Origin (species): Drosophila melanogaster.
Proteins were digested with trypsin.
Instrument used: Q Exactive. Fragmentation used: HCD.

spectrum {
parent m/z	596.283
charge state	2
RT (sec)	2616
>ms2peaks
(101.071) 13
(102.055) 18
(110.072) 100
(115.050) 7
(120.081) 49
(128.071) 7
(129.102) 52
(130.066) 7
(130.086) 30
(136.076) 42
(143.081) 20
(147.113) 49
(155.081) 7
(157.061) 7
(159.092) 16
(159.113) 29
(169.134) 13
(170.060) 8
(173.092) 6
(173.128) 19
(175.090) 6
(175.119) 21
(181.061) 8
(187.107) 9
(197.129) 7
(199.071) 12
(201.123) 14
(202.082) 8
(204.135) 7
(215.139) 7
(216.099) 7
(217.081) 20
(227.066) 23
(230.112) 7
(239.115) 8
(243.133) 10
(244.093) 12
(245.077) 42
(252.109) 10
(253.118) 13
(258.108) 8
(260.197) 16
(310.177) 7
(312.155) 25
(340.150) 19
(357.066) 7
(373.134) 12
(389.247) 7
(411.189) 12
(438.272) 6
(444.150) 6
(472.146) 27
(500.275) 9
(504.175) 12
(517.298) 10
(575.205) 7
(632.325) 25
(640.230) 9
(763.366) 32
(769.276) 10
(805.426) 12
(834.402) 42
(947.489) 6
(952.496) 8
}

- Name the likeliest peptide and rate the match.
  EDIAMDQEIK, probability 0.99

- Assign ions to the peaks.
  immonium Q 101.071, a1+ 102.055, y1-H2O+ 129.102, y1-NH3+ 130.086, y1+ 147.113, a2+ 217.081, b2-H2O+ 227.066, b2+ 245.077, y2+ 260.197, b3-H2O+ 340.150, int. DQE 373.134, b4-H2O+ 411.189, y4-NH3+ 500.275, int. MDQE 504.175, y4+ 517.298, y5+ 632.325, y6+ 763.366, y7+ 834.402, y8+ 947.489

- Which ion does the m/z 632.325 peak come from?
  The identity of the m/z 632.325 peak is y5+: the last 5 residues (DQEIK), charge 1+.